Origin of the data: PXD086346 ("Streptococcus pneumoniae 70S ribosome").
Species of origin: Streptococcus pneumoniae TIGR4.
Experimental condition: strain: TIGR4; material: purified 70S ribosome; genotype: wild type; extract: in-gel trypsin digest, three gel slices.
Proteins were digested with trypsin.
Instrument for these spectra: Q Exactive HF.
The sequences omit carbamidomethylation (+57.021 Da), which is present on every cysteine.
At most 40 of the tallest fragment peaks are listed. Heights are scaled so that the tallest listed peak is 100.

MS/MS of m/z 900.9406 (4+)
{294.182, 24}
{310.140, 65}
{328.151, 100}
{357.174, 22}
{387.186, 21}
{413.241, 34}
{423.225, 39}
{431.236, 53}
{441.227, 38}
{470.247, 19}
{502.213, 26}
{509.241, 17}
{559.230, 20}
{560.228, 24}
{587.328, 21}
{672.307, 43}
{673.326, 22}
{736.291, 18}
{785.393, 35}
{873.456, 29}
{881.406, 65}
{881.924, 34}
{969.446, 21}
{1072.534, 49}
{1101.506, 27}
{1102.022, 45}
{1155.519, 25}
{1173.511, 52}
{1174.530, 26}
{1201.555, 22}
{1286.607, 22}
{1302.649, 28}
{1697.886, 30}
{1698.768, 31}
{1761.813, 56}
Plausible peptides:
1) SDIQDILDSGEIIPETLPSQM[Oxidation]TEAQQNTVHFK	probable
Formula: C154H246N40O57S | Calculated monoisotopic mass: 3599.7301 Da | Precursor error: +0.9 ppm | Bonds covered: 12 of 31 | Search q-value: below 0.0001 | Measured neutral mass: 3599.733 Da | Residues whose order the peaks leave open: S1-D5, D8-E11, P14-L17, P18-M21, T22-E23, A24-Q25, Q26-V29, F31-K32
Peak labels:
y15^2+: 881.41
y15: 1761.81
y3: 431.24
b11: 1173.51
y9: 1072.53
b6: 672.31
int(IPET): 441.23
b7: 785.39
y7: 873.46
y11: 1302.65
y19^2+: 1101.51
b11-H2O: 1155.52
y2: 294.18
b12: 1286.61
int(DIQ): 357.17
b9-H2O: 969.45
int(SGEI): 387.19
b5: 559.23